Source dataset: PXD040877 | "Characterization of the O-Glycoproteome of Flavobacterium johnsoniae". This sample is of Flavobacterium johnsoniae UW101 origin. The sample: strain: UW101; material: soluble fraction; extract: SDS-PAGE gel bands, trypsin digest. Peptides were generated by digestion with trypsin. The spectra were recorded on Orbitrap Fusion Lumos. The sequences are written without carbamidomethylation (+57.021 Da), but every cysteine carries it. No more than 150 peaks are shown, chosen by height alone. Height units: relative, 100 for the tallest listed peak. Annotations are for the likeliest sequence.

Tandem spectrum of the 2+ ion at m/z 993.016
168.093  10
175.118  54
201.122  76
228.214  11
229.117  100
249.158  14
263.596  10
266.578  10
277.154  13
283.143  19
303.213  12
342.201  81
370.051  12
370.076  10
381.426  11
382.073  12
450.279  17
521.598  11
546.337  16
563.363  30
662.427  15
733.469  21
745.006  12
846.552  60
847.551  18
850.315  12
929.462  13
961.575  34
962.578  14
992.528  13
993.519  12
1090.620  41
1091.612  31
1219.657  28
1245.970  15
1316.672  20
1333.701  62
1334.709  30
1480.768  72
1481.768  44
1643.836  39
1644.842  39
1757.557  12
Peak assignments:
- y1, 175.118
- a2, 201.122
- b2, 229.117
- int IY-CO, 249.158
- int IY, 277.154
- y2, 303.213
- b3, 342.201
- y3, 450.279
- y4-NH3, 546.337
- y4, 563.363
- y5, 662.427
- y6, 733.469
- y7, 846.552
- y7+i, 847.551
- y8, 961.575
- y8+i, 962.578
- y9, 1090.620
- y10, 1219.657
- y11-NH3, 1316.672
- y11, 1333.701
- y11+i, 1334.709
- y12, 1480.768
- y12+i, 1481.768
- y13, 1643.836
- y13+i, 1644.842
Possible identities: {"DIIYFNEEDLAVLFKR": "99%"}
PTMs: none
Matched intensity: 80%
Bond coverage: 14 of 15
Protein: Uncharacterized protein (Fjoh_3305, A5FEP7)
Location: 95-110
Protein's organism: Flavobacterium johnsoniae
Precursor neutral mass: 1984.017 Da
Stretches of unproven order: D1-I2